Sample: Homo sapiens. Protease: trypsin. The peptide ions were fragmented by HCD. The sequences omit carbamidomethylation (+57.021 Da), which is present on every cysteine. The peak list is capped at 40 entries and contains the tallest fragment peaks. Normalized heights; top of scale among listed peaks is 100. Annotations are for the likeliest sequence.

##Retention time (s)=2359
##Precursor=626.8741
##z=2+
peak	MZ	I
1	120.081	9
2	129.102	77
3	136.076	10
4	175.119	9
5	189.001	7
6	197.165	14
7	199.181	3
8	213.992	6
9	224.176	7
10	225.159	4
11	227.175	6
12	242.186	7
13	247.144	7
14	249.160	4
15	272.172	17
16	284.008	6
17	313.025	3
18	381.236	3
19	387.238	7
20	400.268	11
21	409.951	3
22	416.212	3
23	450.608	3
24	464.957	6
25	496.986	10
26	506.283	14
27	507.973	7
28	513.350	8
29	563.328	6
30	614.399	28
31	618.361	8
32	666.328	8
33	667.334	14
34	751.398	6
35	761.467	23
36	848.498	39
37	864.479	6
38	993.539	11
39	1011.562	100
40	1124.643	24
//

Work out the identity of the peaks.
120.081,F immonium
136.076,Y immonium
175.119,y1
224.176,b2-H2O
225.159,b2-NH3
242.186,b2
272.172,y2
381.236,y6^2
387.238,b3-H2O
400.268,y3
506.283,y8^2
513.350,y4
614.399,y5
618.361,precursor-NH3^2
761.467,y6
848.498,y7
1011.562,y8
1124.643,y9

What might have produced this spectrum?
1. KIYSFTLKPR (very strong)

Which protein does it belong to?
Arylamine N-acetyltransferase 1 (NAT1, P18440), residues 188 to 197.

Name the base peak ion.
The m/z 1011.562 peak is y8, meaning the last 8 residues (YSFTLKPR), charge 1+.